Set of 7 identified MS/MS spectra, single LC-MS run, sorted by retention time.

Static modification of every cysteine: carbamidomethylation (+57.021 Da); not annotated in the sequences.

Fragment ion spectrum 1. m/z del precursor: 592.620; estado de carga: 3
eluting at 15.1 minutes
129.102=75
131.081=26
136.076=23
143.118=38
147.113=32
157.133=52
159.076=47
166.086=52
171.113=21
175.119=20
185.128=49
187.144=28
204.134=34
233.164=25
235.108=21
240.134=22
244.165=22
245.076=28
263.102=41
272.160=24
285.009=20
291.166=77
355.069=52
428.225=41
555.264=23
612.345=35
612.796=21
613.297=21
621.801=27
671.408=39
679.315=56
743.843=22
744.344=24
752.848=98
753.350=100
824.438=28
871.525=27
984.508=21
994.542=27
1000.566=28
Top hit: TGIFDEEDEKALHSGK
Confidence: near certain, 99%
Cleavages seen: 10 of 15; Taxon: Acetivibrio thermocellus; Residues the ladder does not order: T1-G2, D8-K10, A11-L12
Matched peaks: 129.102 = y1-H2O, 131.081 = a2, 143.118 = internal-GI-CO, 147.113 = y1, 157.133 = internal-AL-CO, 159.076 = b2, 171.113 = internal-GI, 185.128 = internal-AL, 204.134 = y2, 235.108 = internal-FD-CO, 244.165 = a3, 245.076 = internal-DE, 263.102 = internal-FD, 272.160 = b3, 291.166 = y3, 428.225 = y4, 612.345 = y6, 612.796 = y11-H2O++, 613.297 = y11-H2O++ 13C, 621.801 = y11++, 679.315 = y12++, 743.843 = y13-H2O++, 744.344 = y13-H2O++ 13C, 752.848 = y13++, 753.350 = y13++ 13C, 984.508 = y9

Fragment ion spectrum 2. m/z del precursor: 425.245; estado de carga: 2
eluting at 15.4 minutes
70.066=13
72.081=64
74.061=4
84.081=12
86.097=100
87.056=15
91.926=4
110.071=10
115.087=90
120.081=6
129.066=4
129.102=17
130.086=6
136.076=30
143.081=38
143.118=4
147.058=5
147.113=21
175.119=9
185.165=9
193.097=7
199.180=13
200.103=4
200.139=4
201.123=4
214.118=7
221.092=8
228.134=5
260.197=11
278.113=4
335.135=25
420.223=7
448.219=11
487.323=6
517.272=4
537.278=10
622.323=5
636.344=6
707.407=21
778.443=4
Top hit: AAGYNIIK
Confidence: near certain, 99%
Cleavages seen: 6 of 7; Taxon: Acetivibrio thermocellus; Residues the ladder does not order: N5-I6
Matched peaks: 84.081 = K-NH3 immonium, 86.097 = L/I immonium, 87.056 = N immonium, 115.087 = a2, 129.066 = internal-AG, 129.102 = y1-H2O, 130.086 = y1-NH3, 136.076 = Y immonium, 143.081 = b2, 147.113 = y1, 193.097 = internal-GY-CO, 200.103 = b3, 200.139 = internal-NI-CO, 221.092 = internal-GY, 228.134 = internal-NI, 260.197 = y2, 278.113 = internal-YN, 335.135 = internal-GYN, 448.219 = internal-GYNI, 487.323 = y4, 707.407 = y6, 778.443 = y7

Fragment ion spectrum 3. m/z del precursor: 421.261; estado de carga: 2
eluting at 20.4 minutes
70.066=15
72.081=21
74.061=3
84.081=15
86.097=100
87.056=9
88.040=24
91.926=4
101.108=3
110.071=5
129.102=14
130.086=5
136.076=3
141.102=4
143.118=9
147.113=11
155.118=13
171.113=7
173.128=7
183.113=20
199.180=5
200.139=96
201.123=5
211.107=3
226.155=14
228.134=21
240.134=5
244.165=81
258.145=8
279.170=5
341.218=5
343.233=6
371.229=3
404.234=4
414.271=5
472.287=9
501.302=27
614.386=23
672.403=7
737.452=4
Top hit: NLISGLPK
Confidence: near certain, 99%
Cleavages seen: 5 of 7; Taxon: Acetivibrio thermocellus; Residues the ladder does not order: N1-L2, G5-L6
Matched peaks: 70.066 = P immonium, 84.081 = K-NH3 immonium, 86.097 = L/I immonium, 87.056 = a1, 101.108 = K immonium, 129.102 = y1-H2O, 130.086 = y1-NH3, 143.118 = internal-GL-CO, 147.113 = y1, 171.113 = internal-GL, 173.128 = internal-IS-CO, 183.113 = internal-IS-H2O, 200.139 = a2, 201.123 = internal-IS, 211.107 = b2-NH3, 226.155 = y2-H2O, 228.134 = b2, 240.134 = internal-ISG-H2O, 244.165 = y2, 258.145 = internal-ISG, 341.218 = b3, 371.229 = internal-LISG, 414.271 = y4, 501.302 = y5, 614.386 = y6

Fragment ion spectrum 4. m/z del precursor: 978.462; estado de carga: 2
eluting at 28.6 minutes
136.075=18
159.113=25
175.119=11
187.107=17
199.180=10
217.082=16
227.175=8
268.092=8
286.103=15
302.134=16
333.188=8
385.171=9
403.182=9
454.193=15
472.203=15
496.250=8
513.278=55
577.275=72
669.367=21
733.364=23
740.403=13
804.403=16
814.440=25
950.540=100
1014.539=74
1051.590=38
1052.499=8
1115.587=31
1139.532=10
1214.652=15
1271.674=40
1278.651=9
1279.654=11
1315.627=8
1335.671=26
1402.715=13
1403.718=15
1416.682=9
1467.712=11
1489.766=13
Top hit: SVDTSMGYTPLAGVPM(ox)GTR
Confidence: near certain, 99%
Cleavages seen: 12 of 18; Taxon: Thermoclostridium stercorarium; Residues the ladder does not order: S1-V2, S5-M6, P10-L11, G13-V14, P15-M16, G17-T18
Matched peaks: 136.075 = Y immonium, 159.113 = a2, 175.119 = y1, 187.107 = b2, 217.082 = internal-DT, 302.134 = b3, 333.188 = y3, 385.171 = b4-H2O, 403.182 = b4, 472.203 = b5-H2O, 513.278 = y5-CH4SO, 577.275 = y5, 669.367 = y7-CH4SO, 733.364 = y7, 740.403 = y8-CH4SO, 804.403 = y8, 950.540 = y10-CH4SO, 1014.539 = y10, 1051.590 = y11-CH4SO, 1115.587 = y11, 1214.652 = y12-CH4SO, 1271.674 = y13-CH4SO, 1278.651 = y12, 1279.654 = y12 13C, 1335.671 = y13, 1402.715 = y14-CH4SO, 1403.718 = y14-CH4SO 13C

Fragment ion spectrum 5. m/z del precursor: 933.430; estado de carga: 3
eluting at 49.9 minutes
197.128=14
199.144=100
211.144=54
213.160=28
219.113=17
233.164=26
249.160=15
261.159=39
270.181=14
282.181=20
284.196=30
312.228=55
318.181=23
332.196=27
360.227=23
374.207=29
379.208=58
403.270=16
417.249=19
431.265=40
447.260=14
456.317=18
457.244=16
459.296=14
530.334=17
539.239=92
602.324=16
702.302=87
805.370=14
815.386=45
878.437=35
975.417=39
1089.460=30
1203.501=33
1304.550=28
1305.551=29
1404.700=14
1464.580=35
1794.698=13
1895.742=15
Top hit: VVLFAPLYTSNECTNNCLYCGFR
Confidence: near certain, 99%
Cleavages seen: 15 of 22; Taxon: Acetivibrio thermocellus; Residues the ladder does not order: P6-Y8, S10-E12, G21-R23
Matched peaks: 199.144 = b2, 211.144 = internal-PL, 213.160 = internal-VL, 219.113 = internal-FA, 233.164 = internal-LF-CO, 261.159 = internal-LF, 282.181 = internal-APL, 312.228 = b3, 332.196 = internal-LFA, 360.227 = internal-VLF, 374.207 = internal-PLY, 379.208 = y3, 431.265 = internal-VLFA, 459.296 = b4, 530.334 = b5, 539.239 = y4, 702.302 = y5, 815.386 = y6, 975.417 = y7, 1089.460 = y8, 1203.501 = y9, 1304.550 = y10, 1305.551 = y10 13C, 1464.580 = y11, 1794.698 = y14, 1895.742 = y15

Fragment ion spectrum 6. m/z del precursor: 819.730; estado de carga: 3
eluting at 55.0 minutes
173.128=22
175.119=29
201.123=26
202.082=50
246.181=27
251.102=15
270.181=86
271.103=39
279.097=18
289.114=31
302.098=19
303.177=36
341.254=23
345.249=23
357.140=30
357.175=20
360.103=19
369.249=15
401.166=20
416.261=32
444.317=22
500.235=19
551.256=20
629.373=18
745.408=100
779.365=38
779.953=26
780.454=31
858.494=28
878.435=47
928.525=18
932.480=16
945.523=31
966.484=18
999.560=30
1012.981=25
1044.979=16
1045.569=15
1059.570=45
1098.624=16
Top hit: SNSIDYVDDEFLNSLGEDVVVK
Confidence: very likely, 90%
Cleavages seen: 9 of 21; Taxon: Acetivibrio thermocellus; Residues the ladder does not order: S1-N2, I4-L12, G16-D18, V21-K22
Matched peaks: 173.128 = y3++, 202.082 = b2, 246.181 = y2, 271.103 = b3-H2O, 289.114 = b3, 302.098 = internal-GED, 345.249 = y3, 360.103 = internal-DDE, 401.166 = internal-GEDV, 444.317 = y4, 745.408 = y7, 858.494 = y8, 945.523 = y9, 1059.570 = y10

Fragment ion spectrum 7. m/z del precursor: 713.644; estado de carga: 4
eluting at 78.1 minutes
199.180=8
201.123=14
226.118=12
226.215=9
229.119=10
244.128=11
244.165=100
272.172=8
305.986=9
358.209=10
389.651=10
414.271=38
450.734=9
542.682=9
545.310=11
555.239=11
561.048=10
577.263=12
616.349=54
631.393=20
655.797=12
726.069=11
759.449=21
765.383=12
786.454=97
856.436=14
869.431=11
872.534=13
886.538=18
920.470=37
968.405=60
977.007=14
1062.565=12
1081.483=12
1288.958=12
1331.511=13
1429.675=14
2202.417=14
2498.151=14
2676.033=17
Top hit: DKFGEEFDIPVLHLAQLLGLAMGLPK
Confidence: very likely, 90%
Cleavages seen: 12 of 25; Taxon: Methanothermobacter thermautotrophicus; Residues the ladder does not order: D1-K2, F3-E5, E6-D8, P10-A15, G19-L20, G23-L24, P25-K26
Matched peaks: 201.123 = internal-DI-CO, 226.118 = b2-H2O, 229.119 = internal-DI, 244.128 = b2, 244.165 = y2, 414.271 = y4, 545.310 = y5, 577.263 = b5, 616.349 = y6, 631.393 = internal-PVLHLA, 786.454 = y8, 856.436 = b15++, 920.470 = b16++, 968.405 = b8, 977.007 = b17++, 1081.483 = b9

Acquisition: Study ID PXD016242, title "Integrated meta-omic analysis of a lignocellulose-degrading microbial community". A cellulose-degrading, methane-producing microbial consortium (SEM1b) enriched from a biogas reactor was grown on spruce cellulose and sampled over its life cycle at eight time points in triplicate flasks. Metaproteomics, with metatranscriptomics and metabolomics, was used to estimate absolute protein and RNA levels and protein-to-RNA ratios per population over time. Conditions of this sample: organism: SEM1b microbial consortium (Ruminiclostridium thermocellum, Coprothermobacter proteolyticus, Methanothermobacter thermautotrophicus and others); material: cells from culture; medium: spruce cellulose medium; time: 13 h. The peptides come from proteins digested with trypsin. Instrument: Q Exactive (fragmentation by HCD).